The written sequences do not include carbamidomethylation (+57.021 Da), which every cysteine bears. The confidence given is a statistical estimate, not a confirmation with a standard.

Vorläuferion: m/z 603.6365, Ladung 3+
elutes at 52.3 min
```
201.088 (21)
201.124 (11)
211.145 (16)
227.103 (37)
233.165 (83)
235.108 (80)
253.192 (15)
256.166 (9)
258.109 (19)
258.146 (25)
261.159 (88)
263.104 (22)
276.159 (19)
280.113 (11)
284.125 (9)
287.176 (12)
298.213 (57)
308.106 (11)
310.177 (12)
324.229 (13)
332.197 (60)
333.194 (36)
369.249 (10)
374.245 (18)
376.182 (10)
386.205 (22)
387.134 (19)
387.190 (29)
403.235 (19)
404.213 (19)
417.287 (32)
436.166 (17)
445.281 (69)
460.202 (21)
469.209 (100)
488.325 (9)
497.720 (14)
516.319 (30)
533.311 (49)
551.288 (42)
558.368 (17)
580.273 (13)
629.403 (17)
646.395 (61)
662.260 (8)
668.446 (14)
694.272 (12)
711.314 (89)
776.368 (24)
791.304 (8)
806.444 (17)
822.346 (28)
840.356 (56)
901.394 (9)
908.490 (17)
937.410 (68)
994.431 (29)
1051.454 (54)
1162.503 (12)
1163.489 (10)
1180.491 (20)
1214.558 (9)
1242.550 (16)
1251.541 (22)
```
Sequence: IALFIAEGGPECFQEK
Est. probability: 99%
Competing matches: none
Formula: C82H125N19O25S
Calculated monoisotopic mass: 1807.8815 Da
Mass error: +3.4 ppm
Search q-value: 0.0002
Measured neutral mass: 1807.888 Da
Residues the ladder does not order: I1-L3, E15-K16
Ion assignments: 469.209 y7(2+), 711.314 y5, 261.159 internal LF, 233.165 internal LF-CO, 445.281 b4, 937.410 y7, 332.197 internal ALF, 298.213 b3, 840.356 y6, 1051.454 y9, 551.288 y4, 227.103 internal PE, 417.287 a4, 994.431 y8, 387.190 y3-NH3, 822.346 y6-H2O, 258.146 y2-H2O, 386.205 y3-H2O, 1251.541 y11, 460.202 y7-H2O(2+), 201.088 internal AE, 1180.491 y10, 404.213 y3, 387.134 internal PEC, 258.109 internal QE, 276.159 y2, 374.245 internal LFI, 558.368 b5, 629.403 b6, 436.166 internal CFQ, 497.720 y8(2+), 280.113 internal CF-CO, 308.106 internal CF, 284.125 internal GPE, 791.304 internal PECFQE, 662.260 internal PECFQ

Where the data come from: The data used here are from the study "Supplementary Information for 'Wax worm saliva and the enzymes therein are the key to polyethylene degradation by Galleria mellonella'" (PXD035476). Derived from Galleria mellonella. Recorded for this sample: material: saliva; time: larva; medium: beeswax. The proteins had been digested by trypsin. Source instrument: Q Exactive HF.